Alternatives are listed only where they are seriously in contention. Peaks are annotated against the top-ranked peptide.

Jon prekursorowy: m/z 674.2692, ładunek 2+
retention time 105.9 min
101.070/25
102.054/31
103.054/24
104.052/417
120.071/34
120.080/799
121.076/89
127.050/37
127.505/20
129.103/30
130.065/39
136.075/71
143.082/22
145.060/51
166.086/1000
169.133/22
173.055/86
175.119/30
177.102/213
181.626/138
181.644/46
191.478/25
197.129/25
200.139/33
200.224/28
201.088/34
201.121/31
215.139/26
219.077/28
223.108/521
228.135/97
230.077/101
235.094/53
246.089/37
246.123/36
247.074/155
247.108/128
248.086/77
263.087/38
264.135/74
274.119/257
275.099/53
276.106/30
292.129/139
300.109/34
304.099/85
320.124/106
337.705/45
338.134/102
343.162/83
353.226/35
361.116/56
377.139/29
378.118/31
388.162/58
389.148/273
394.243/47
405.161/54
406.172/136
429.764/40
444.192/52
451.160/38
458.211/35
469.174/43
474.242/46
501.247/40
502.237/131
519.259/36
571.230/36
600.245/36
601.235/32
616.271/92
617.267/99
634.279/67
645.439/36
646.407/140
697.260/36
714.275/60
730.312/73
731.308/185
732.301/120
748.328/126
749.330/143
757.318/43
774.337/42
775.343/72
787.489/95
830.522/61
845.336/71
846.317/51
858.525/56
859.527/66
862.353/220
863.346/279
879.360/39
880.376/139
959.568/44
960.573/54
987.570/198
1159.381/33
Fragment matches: [(166.086, "y_1"), (223.108, "y_2"), (338.134, "y_3"), (469.174, "y_4"), (292.129, "b_2"), (406.172, "b_3"), (519.259, "b_4"), (634.279, "b_5"), (748.328, "b_6"), (879.360, "b_7"), (320.124, "y_3-H2O"), (451.160, "y_4-H2O"), (274.119, "b_2-H2O"), (275.099, "b_2-NH3"), (388.162, "b_3-H2O"), (389.148, "b_3-NH3"), (501.247, "b_4-H2O"), (616.271, "b_5-H2O"), (730.312, "b_6-H2O"), (101.070, "a_1"), (264.135, "a_2"), (145.060, "int DG-CO"), (173.055, "int DG"), (200.139, "int NL-CO"), (228.135, "int NL"), (230.077, "int DN"), (235.094, "int MM-CO"), (246.089, "int NM"), (247.074, "int MD"), (263.087, "int MM"), (343.162, "int NLD"), (361.116, "int DNM"), (378.118, "int MMD"), (104.052, "imm M"), (120.080, "imm F"), (136.075, "imm Y")]
Top candidate: QYNLDNMMDGF (near certain)
Chemical formula: C57H82N14O20S2
Monoisotopic mass: 1346.5271 Da
Intensity explained: 56%
Bonds covered: 9 of 10
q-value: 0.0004

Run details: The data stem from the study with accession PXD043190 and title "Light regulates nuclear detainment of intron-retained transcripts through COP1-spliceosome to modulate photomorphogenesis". Biological source: Arabidopsis thaliana. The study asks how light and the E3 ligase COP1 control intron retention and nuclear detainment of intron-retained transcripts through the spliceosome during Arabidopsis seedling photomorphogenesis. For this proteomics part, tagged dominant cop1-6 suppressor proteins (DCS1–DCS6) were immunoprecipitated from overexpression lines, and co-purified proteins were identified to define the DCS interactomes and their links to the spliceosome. Conditions of this sample: genotype: DCS2 overexpression (YFP tag); treatment: immunoprecipitation bait DCS2 (YFP tag). The protein sample was treated with trypsin for digestion. The instrument in this experiment was Orbitrap Fusion; ions were fragmented by HCD.